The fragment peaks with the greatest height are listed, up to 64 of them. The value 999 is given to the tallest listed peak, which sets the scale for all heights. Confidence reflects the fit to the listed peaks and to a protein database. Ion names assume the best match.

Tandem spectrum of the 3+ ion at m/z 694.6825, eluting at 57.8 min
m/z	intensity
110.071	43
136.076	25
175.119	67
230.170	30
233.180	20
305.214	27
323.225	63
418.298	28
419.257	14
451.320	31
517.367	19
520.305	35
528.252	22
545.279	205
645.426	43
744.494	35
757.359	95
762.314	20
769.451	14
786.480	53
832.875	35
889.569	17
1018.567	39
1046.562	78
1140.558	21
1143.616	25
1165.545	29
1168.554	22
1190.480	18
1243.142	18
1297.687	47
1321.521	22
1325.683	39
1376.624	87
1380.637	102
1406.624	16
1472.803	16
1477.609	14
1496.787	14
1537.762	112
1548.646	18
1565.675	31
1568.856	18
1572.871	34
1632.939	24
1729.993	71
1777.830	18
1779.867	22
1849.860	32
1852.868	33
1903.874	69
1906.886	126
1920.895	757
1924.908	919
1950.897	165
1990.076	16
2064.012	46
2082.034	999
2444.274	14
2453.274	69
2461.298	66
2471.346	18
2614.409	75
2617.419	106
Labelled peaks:
* 175.119 = y1 +R
* 545.279 = y5
* 757.359 = y7 +PD
* 1565.675 = y15
* 832.875 = y16++ +V
* 418.298 = b1 +[TMTpro]-L
* 517.367 = b2 +V
* 645.426 = b4 +AG
* 744.494 = b5 +V
* 1325.683 = b10
* 1537.762 = b12 +PD
* 1779.867 = b15 +QGG
* 528.252 = y5-NH3
* 1190.480 = y11-NH3
* 1321.521 = y12-NH3
* 1477.609 = y14-NH3
* 1548.646 = y15-NH3
* 1297.687 = a10
* 2082.034 = p
* 305.214 = intact tag
Interpretation: [TMTpro]-LVAGVMGQNEPDQGGQR, carrying a sodium ion in place of a proton (+21.982 Da) at an undetermined site
P(correct): 90%
Taxon: Rattus norvegicus

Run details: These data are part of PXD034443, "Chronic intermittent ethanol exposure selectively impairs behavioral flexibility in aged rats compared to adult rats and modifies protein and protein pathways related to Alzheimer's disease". Species of origin: Rattus norvegicus. Experimental condition: material: hippocampus; time: aged (70 weeks old at start); tmt mix: ethanol gavage and water gavage rats; fraction: 4. Enzyme used for proteolysis: trypsin. Measurements were performed with Q Exactive HF as the instrument.